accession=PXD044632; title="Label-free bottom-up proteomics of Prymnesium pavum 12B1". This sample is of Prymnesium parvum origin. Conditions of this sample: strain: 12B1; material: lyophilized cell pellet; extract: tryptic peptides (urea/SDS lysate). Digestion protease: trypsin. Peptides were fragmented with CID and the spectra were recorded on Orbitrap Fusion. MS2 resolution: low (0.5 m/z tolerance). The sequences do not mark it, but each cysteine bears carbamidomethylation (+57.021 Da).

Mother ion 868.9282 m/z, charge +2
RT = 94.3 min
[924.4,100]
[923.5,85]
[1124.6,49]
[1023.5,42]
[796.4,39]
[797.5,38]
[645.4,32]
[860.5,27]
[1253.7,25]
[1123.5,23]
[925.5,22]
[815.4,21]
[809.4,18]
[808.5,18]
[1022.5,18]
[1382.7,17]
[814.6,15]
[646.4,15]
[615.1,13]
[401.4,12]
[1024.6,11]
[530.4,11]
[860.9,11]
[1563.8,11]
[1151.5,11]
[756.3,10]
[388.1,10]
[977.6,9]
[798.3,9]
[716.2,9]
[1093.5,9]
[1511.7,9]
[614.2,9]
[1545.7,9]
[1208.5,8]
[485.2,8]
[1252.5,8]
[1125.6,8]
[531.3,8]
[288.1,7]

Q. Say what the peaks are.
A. 288.1: y2+, 401.4: y3+, 530.4: y4+, 645.4: y5+, 808.5: y6+, 923.5: y7+, 1022.5: y8+, 1123.5: y9+, 1252.5: y10+, 756.3: y12++, 485.2: b4+, 814.6: b7+, 796.4: b7-H2O+, 646.4: y5+ isotope

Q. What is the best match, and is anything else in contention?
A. LIEEETVDYDELIR
Estimated confidence: almost certain
Other candidates: none

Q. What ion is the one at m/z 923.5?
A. What appears at m/z 923.5 is y7+, namely the last 7 residues (DYDELIR), charge 1+.

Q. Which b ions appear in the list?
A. b4 and b7.

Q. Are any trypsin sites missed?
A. No missed sites.